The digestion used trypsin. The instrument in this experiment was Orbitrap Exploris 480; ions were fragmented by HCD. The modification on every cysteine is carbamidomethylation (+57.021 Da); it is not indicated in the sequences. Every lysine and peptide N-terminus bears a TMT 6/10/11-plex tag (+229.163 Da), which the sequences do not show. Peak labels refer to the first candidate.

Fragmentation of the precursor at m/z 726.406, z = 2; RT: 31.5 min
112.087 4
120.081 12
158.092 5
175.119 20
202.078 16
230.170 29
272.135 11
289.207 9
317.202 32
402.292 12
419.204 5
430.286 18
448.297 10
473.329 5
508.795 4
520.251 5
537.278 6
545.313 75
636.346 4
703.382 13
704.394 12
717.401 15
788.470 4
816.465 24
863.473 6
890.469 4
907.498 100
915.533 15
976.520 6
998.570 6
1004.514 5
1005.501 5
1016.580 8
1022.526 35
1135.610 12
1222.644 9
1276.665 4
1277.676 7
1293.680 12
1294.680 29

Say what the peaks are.
m/z 112.087: Imm-R-NH3
m/z 120.081: Imm-F
m/z 158.092: y1-NH3
m/z 175.119: y1
m/z 230.170: cleaved tag
m/z 272.135: y2-NH3
m/z 289.207: a1
m/z 317.202: b1
m/z 402.292: a2
m/z 419.204: y3-NH3
m/z 430.286: b2
m/z 520.251: y4-NH3
m/z 537.278: y4
m/z 545.313: b3
m/z 636.346: y5
m/z 703.382: b5
m/z 717.401: prec-H2O^2+
m/z 788.470: a6
m/z 816.465: b6
m/z 890.469: y8-NH3
m/z 907.498: y8
m/z 915.533: b7
m/z 998.570: b8-H2O
m/z 1004.514: y9-H2O
m/z 1005.501: y9-NH3
m/z 1016.580: b8
m/z 1022.526: y9
m/z 1135.610: y10

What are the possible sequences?
1) SIN[Deamidated]GTLVTFNR (0.99)